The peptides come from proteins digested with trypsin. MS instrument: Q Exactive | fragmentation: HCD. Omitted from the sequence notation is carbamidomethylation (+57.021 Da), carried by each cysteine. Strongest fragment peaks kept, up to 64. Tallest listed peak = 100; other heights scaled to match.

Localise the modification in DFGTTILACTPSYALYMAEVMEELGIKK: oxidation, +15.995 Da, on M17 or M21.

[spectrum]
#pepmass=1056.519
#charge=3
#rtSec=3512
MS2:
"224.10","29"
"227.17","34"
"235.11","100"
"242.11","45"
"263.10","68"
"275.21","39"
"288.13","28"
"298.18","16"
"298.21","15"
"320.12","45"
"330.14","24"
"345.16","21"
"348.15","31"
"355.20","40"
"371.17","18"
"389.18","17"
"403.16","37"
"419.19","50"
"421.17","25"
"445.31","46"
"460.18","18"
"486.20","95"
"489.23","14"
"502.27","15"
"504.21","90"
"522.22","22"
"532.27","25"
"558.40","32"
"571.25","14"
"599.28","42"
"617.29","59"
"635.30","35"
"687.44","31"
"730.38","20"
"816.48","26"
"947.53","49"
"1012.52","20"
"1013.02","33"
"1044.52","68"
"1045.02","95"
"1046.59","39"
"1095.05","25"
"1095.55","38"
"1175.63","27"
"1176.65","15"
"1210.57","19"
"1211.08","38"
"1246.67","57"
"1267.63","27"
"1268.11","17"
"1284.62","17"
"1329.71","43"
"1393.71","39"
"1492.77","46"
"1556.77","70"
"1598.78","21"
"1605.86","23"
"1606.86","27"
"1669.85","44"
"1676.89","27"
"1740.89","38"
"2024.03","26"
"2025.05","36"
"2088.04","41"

M17 fits y8 at 947.53, y9 at 1046.59 and y11 at 1246.67; the alternative, M21, fails to. Assigned site M17: DFGTTILACTPSYALYM(+15.99)AEVMEELGIKK.

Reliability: high, 99%
Labelled peaks:
227.17  int(IL)
235.11  a2
263.10  b2
275.21  y2
298.21  int(ILA)
320.12  b3
330.14  int(PSY-H2O)
345.16  int(LAC)
348.15  int(PSY)
403.16  b4-H2O
419.19  int(PSYA)
421.17  b4
445.31  y4
504.21  b5-H2O
522.22  b5
532.27  int(PSYAL)
558.40  y5
617.29  b6-H2O
635.30  b6
687.44  y6
730.38  b7-H2O
816.48  y7
947.53  y8
1012.52  y18-CH4SO^2
1013.02  y18-CH4SO^2+i
1044.52  y18^2
1045.02  y18^2+i
1046.59  y9
1095.05  y19^2
1095.55  y19^2+i
1175.63  y10
1210.57  y21^2
1211.08  y21^2+i
1246.67  y11
1329.71  y12-CH4SO
1393.71  y12
1492.77  y13-CH4SO
1556.77  y13
1605.86  y14-CH4SO
1606.86  y14-CH4SO+i
1669.85  y14
1676.89  y15-CH4SO
1740.89  y15
2024.03  y18-CH4SO
2025.05  y18-CH4SO+i
2088.04  y18